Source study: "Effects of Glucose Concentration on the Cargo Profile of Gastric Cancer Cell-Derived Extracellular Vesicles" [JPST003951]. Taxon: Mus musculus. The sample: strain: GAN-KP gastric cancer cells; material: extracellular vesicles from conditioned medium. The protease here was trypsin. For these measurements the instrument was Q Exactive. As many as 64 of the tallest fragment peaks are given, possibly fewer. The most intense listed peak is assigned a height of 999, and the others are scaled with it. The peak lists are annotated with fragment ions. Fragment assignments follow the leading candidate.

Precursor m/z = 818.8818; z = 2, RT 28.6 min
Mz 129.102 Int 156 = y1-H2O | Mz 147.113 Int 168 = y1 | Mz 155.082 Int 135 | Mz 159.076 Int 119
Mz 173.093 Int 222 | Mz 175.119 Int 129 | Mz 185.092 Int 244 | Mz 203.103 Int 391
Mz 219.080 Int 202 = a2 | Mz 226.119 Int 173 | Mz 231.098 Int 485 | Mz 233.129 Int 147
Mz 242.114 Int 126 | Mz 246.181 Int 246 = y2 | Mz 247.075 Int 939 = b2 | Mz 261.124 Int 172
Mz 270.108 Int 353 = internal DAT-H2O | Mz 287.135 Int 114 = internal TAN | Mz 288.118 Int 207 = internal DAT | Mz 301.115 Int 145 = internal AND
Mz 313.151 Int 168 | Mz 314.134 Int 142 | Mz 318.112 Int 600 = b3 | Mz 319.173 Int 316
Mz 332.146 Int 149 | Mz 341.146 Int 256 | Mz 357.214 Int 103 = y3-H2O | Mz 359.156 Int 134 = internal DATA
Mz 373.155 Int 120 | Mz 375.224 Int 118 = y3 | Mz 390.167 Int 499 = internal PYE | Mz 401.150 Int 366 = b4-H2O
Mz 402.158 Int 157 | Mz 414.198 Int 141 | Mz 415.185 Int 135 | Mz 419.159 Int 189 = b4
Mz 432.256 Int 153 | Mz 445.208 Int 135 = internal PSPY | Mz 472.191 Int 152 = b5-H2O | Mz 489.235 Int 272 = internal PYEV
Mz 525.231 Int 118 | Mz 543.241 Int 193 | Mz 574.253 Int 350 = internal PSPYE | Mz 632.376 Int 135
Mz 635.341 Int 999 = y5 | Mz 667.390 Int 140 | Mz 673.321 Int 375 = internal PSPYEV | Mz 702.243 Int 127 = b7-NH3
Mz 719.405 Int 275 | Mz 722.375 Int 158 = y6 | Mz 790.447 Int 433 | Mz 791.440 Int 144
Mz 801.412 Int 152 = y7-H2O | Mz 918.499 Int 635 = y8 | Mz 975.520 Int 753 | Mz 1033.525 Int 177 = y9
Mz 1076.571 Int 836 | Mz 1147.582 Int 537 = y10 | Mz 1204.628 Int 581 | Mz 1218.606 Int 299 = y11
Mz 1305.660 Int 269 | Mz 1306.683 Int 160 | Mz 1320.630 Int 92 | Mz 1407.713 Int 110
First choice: MDATANDVPSPYEVK
Estimated probability: 0.99
Bonds covered: 11 of 14
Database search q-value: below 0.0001
Protein match: Protein disulfide-isomerase A3 (Pdia3, P27773)
Precursor neutral mass: 1635.749 Da
Order taken from the database: M1-D2, V8-P9, P11-Y12